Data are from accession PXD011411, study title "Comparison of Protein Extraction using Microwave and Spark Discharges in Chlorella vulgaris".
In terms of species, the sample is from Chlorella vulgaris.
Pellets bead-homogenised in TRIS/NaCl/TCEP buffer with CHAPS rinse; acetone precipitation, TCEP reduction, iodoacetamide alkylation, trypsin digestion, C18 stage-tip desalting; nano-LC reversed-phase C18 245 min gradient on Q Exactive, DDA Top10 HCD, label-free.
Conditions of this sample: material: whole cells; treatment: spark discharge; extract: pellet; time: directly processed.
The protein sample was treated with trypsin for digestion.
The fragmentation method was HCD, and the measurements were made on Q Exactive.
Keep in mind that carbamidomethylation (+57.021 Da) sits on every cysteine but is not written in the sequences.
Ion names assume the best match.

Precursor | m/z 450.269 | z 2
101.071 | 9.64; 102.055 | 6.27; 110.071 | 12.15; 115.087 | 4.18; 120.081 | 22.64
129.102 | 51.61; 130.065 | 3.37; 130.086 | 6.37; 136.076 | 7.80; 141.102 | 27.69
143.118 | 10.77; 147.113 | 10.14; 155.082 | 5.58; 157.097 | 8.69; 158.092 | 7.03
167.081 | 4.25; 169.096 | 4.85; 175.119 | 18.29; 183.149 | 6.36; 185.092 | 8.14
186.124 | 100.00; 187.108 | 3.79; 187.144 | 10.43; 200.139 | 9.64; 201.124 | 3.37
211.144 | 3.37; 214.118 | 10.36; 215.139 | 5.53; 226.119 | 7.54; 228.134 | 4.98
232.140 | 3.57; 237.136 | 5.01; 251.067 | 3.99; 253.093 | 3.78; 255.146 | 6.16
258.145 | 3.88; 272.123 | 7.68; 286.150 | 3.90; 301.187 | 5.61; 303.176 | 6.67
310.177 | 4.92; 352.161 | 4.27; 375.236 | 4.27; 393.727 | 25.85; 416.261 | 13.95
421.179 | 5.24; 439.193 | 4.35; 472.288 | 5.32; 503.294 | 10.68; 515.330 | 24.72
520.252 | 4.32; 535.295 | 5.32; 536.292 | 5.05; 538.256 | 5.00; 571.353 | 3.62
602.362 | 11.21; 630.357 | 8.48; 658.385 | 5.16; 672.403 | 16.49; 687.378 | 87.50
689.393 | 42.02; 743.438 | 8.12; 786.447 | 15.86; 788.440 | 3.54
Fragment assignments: 689.393 is y6, 393.727 is y7^2+, 175.119 is y1, 786.447 is y7, 602.362 is y5, 503.294 is y4, 101.071 is imm(Q), 158.092 is y1-17, 183.149 is a2, 375.236 is y3, 211.144 is b2
Call: LPSVQLSR (prob. 0.99)
Modifications: none | Explained intensity: 20% | Cleavages seen: 6 of 7 | Protein: Uncharacterized protein (D9Q98_002453, A0A9D4TTK7) | Protein positions: 748-755